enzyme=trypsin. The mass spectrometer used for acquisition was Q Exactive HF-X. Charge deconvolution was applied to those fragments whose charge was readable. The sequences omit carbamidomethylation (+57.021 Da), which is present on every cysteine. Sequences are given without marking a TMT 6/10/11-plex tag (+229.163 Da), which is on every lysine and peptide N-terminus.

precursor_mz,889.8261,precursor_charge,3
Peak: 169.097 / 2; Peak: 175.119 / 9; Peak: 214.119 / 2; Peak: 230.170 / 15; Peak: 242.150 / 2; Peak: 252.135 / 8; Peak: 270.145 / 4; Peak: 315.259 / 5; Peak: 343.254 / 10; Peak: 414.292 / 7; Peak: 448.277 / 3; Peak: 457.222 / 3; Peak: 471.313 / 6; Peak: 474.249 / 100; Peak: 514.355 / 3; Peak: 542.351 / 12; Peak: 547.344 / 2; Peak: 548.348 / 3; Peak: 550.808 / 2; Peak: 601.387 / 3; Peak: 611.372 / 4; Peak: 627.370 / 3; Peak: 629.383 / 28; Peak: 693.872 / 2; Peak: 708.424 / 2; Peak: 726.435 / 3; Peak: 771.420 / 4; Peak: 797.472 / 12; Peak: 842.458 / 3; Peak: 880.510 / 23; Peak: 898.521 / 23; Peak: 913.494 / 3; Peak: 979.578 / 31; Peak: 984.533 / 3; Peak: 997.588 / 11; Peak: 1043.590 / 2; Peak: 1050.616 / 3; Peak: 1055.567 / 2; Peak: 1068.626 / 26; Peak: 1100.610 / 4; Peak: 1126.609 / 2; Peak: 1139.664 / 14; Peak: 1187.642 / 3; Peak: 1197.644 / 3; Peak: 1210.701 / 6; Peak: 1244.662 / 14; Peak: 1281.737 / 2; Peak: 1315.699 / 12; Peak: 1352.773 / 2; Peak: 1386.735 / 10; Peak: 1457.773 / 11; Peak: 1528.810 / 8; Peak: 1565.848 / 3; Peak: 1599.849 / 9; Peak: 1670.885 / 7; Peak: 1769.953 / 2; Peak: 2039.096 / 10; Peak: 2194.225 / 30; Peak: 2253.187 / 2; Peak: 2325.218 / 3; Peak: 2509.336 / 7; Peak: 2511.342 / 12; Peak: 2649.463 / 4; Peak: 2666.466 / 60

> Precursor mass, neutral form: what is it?
A neutral mass of 2666.456 Da follows from (m/z − 1.00728) × 3.

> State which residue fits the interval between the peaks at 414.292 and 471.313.
The residue matching the gap of 57.021 is glycine (G), residue mass 57.021.

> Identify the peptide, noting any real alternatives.
LAGASPATVAAAAAAGSGPKDPMAR (0.99)

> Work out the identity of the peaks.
[(474.249, "y(4)"), (979.578, "b(9)-H2O"), (2194.225, "b(21)"), (629.383, "b(5)"), (1068.626, "b(10)"), (880.510, "b(8)-H2O"), (898.521, "b(8)"), (230.170, "whole tag"), (1244.662, "y(10)"), (1139.664, "b(11)"), (1315.699, "y(11)"), (797.472, "b(7)"), (542.351, "b(4)"), (1457.773, "y(13)"), (997.588, "b(9)"), (343.254, "b(1)"), (2039.096, "y(20)"), (1386.735, "y(12)"), (1599.849, "y(15)"), (175.119, "y(1)"), (1528.810, "y(14)"), (252.135, "internal-PAT-H2O"), (1670.885, "y(16)"), (414.292, "b(2)"), (471.313, "b(3)"), (1210.701, "b(12)"), (315.259, "a(1)"), (611.372, "b(5)-H2O"), (1100.610, "y(8)"), (270.145, "internal-PAT"), (457.222, "y(4)-NH3"), (1187.642, "y(9)"), (2325.218, "y(24)"), (514.355, "a(4)"), (627.370, "internal-GPKD"), (726.435, "b(6)"), (1050.616, "b(10)-H2O"), (601.387, "a(5)"), (693.872, "y(12)++"), (1043.590, "y(7)"), (1281.737, "b(13)"), (708.424, "b(6)-H2O"), (242.150, "internal-VAA"), (169.097, "internal-PA"), (1352.773, "b(14)"), (550.808, "y(8)++"), (214.119, "internal-AAA"), (1769.953, "y(17)")]

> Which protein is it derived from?
Protein flightless-1 homolog (FLII, Q13045), residues 402 to 426.

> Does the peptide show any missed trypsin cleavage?
1 altogether: after K20.

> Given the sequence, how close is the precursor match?
Calc. m/z 889.8266, error -0.6 ppm.

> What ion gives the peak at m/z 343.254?
For m/z 343.254, the assignment is b(1): the first residue (L), charge 1+.